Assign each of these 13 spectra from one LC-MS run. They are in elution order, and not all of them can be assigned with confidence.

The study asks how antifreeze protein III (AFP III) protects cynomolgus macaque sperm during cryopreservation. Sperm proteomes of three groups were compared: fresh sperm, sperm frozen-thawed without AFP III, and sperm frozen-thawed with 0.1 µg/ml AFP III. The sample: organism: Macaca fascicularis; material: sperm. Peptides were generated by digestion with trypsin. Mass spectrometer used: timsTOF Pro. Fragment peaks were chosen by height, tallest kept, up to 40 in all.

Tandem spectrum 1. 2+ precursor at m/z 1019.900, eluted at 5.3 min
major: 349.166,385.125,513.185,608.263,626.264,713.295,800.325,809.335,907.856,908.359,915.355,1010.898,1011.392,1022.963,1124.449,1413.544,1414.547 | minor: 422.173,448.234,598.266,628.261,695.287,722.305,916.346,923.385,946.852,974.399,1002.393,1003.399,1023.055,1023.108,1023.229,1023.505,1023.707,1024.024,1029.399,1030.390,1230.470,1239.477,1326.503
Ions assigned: 1011.392: precursor-NH3++, 626.264: b5, 1010.898: precursor-H2O++, 513.185: b4, 915.355: b8, 713.295: b6, 608.263: y5, 908.359: y16++ iso1, 385.125: b3, 1124.449: y10, 349.166: y3, 800.325: b7, 1414.547: y13 iso1, 907.856: y16++, 1413.544: y13, 809.335: y7, 946.852: b17++, 598.266: a5, 1239.477: y11, 448.234: y4, 1326.503: y12, 722.305: y6, 695.287: b6-H2O, 923.385: y8, 1029.399: b9, 1230.470: b11
Proposed peptides:
- SHC(cam)QLSSDNSNSNC(cam)VSDK (99%)
Formula: C76H123N27O35S2
Residues whose order the peaks leave open: S1-H2, S16-D17

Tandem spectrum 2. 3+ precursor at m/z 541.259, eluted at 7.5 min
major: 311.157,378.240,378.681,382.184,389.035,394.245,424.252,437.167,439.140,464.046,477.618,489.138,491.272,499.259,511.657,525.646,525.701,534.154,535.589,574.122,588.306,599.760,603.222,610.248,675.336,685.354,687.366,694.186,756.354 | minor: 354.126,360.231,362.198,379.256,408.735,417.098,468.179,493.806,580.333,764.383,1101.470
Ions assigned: 756.354: y6, 535.589: precursor-NH3+++, 499.259: y4, 378.681: y6++, 362.198: y3
Proposed peptides:
- (pyro)-QVTIPSQEQEHSQK (60%)

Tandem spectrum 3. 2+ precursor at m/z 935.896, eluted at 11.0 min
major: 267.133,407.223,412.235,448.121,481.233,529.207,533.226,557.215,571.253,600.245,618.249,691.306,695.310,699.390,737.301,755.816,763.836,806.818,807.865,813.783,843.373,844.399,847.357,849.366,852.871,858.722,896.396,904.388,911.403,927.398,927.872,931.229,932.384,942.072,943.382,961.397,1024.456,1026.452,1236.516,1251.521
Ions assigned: 695.310: y5, 1024.456: y8, 618.249: b6, 847.357: b8, 943.382: b9-H2O, 961.397: b9, 763.836: y12++, 407.223: y3, 1236.516: y10-NH3, 600.245: b6-H2O, 927.398: precursor-NH3++
Proposed peptides:
- GEGTC(cam)ITQNSQQC(cam)M(ox)LK (90%)
Formula: C72H123N23O29S3
Residues whose order the peaks leave open: G1-T4, C5-I6, T7-Q8, S10-Q11, Q12-C13, M14-K16

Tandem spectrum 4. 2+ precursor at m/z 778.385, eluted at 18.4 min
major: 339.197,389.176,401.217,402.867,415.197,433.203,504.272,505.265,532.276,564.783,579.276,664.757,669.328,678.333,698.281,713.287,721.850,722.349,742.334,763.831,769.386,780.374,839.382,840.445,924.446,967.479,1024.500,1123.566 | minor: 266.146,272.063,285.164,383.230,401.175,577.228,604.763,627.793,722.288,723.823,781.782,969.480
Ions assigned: 1024.500: y9, 839.382: y7, 678.333: y12++, 769.386: precursor-H2O++, 532.276: b5, 967.479: y8, 722.349: y13++ iso1, 433.203: b4, 579.276: y5, 721.850: y13++, 742.334: y6, 415.197: b4-H2O, 1123.566: y10, 669.328: y12-H2O++
Proposed peptides:
- ISTMVGKPYMETAK (99%)
Formula: C68H114N16O21S2
Residues whose order the peaks leave open: T3-M4, M10-K14

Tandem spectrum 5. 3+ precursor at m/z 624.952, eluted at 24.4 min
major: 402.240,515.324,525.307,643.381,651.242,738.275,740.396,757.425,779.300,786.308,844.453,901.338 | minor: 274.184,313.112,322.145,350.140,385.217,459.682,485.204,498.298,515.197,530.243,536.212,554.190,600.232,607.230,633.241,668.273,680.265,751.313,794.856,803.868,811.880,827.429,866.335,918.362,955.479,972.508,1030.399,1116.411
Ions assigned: 515.324: y4, 757.425: y6, 643.381: y5, 402.240: y3, 844.453: y7, 651.242: internal PHDWD, 901.338: b7, 740.396: y6-NH3, 779.300: internal PHDWDQ, 786.308: b6, 827.429: y7-NH3, 600.232: b5, 515.197: b8++, 274.184: y2, 1116.411: b9, 554.190: internal HDWD, 972.508: y8, 498.298: y4-NH3, 485.204: b4, 350.140: internal PHD, 955.479: y8-NH3, 385.217: y3-NH3, 322.145: internal SPH, 811.880: y13++, 607.230: b10-NH3++
Proposed peptides:
- YSPHDWDQSNQLQVR (99%)
Formula: C81H117N25O27
Residues whose order the peaks leave open: Y1-S2, P3-H4, V14-R15

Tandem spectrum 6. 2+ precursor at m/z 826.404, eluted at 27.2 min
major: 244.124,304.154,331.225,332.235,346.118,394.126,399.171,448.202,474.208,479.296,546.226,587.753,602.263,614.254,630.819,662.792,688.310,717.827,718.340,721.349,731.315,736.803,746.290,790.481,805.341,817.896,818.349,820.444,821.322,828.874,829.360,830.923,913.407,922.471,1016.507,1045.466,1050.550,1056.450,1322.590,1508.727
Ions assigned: 602.263: b5, 817.896: precursor-NH3++, 474.208: b4, 331.225: y3, 820.444: y7, 1050.550: y9, 1045.466: b9, 731.315: b6, 587.753: b10++, 913.407: b8-H2O, 717.827: b12++, 244.124: b2
Proposed peptides:
- KDTEQETVNEFLAK (90%)
Formula: C71H114N18O27
Residues whose order the peaks leave open: K1-D2, T3-E4, V8-N9, A13-K14

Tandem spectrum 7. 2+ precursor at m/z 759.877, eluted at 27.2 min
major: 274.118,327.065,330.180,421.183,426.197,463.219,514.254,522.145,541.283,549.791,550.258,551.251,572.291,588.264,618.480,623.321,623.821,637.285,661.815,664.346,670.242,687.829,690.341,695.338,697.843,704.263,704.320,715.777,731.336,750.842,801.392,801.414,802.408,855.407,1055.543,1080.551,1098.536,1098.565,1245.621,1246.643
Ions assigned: 1098.565: y10, 623.821: y11++ iso1, 623.321: y11++, 549.791: y10++, 541.283: y10-NH3++, 274.118: b2, 1245.621: y11, 421.183: b3, 664.346: y6, 801.414: y7, 855.407: b7, 1080.551: y10-H2O
Proposed peptides:
- LC(cam)FPTVHTETVSK (90%)
Formula: C67H107N17O21S
Residues whose order the peaks leave open: L1-C2, P4-V6, T8-K13

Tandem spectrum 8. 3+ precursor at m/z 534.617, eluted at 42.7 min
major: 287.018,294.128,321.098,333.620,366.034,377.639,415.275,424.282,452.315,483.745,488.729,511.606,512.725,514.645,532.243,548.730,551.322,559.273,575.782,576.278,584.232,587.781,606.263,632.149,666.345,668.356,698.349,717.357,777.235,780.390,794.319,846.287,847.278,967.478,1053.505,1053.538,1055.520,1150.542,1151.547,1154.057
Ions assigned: 551.322: y5, 780.390: y7, 1053.505: y9, 575.782: y10++, 717.357: y13++, 1151.547: y10 iso1, 1150.542: y10, 483.745: y8++, 666.345: y6
Proposed peptides:
- APLGIPSWNDHGPLK (90%)
Formula: C74H112N20O20
Residues whose order the peaks leave open: A1-P2, L3-I5, H11-K15

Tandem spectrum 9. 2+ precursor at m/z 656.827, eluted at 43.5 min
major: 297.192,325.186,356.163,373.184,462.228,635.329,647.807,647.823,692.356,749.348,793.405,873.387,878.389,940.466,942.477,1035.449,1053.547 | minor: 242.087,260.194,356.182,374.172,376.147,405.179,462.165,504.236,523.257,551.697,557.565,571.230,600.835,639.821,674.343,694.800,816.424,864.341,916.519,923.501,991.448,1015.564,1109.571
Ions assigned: 692.356: y6, 793.405: y7, 940.466: y8, 647.823: precursor-H2O++, 1053.547: y9, 635.329: y5, 373.184: b3, 1035.449: b9-H2O, 462.228: y8-NH3++, 873.387: b8-NH3, 356.163: b3-NH3, 376.147: internal PDY, 674.343: y6-H2O, 260.194: y2
Proposed peptides:
- QMIFTGPDYIK (99%)
Formula: C61H93N13O17S
Residues whose order the peaks leave open: Q1-M2, P7-Y9, I10-K11

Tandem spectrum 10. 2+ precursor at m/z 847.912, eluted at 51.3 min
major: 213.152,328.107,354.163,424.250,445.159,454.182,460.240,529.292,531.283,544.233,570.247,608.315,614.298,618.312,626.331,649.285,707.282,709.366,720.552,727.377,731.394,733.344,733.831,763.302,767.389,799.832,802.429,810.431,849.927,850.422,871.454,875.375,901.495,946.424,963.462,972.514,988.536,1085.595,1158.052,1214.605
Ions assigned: 802.429: y8, 618.312: y6, 988.536: y10, 731.394: y7, 531.283: y5, 875.375: b9-H2O, 901.495: y9, 946.424: b10-H2O, 544.233: b6, 460.240: y4, 707.282: b7
Proposed peptides:
- VGNSDAYSVALSALGDR (90%)
Formula: C71H115N21O27
Residues whose order the peaks leave open: V1-A6, L14-R17

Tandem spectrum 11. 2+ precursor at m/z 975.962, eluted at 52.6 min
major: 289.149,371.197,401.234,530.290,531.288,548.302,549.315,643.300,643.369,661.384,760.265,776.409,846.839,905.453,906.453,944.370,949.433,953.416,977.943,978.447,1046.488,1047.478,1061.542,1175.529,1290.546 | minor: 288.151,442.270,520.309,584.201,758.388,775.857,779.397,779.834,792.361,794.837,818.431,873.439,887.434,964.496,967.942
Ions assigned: 1046.488: y10, 548.302: b5, 661.384: b6, 776.409: b7, 1175.529: y11, 905.453: b8, 401.234: b4, 1290.546: y12, 643.369: b6-H2O, 530.290: b5-H2O, 949.433: y9, 288.151: b3, 520.309: a5, 758.388: b7-H2O, 775.857: y14++, 442.270: y4, 887.434: b8-H2O
Proposed peptides:
- SSIIFLDEPSTGM(ox)DPVAR (90%)
Formula: C84H135N21O30S
Residues whose order the peaks leave open: S1-I3, S10-D14, P15-R18

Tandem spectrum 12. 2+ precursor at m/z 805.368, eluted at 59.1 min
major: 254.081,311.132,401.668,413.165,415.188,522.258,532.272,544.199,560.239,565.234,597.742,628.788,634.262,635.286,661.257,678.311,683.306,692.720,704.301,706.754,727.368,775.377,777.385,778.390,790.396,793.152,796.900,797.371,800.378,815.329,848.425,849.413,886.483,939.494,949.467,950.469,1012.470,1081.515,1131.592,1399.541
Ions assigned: 678.311: y5, 848.425: y7, 565.234: y4, 661.257: b5, 815.329: b7-H2O, 777.385: y6, 949.467: y8
Proposed peptides:
- VEDWMTAVLNEM(ox)R (90%)
Formula: C68H108N18O23S2
Residues whose order the peaks leave open: V1-M5, N10-R13

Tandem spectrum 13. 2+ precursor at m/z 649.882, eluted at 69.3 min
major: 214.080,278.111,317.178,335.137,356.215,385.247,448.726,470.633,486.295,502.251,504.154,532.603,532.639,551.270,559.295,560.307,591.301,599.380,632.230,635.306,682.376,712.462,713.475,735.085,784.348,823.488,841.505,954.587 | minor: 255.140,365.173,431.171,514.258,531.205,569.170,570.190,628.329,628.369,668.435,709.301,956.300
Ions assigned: 841.505: y7, 954.587: y8, 712.462: y6, 599.380: y5, 486.295: y4, 385.247: y3, 356.215: internal ILE, 823.488: y7-H2O, 214.080: b3-H2O
Proposed peptides:
- SSGILEILTPLR (90%)
Formula: C58H103N15O18
Residues whose order the peaks leave open: S1-I4, P10-R12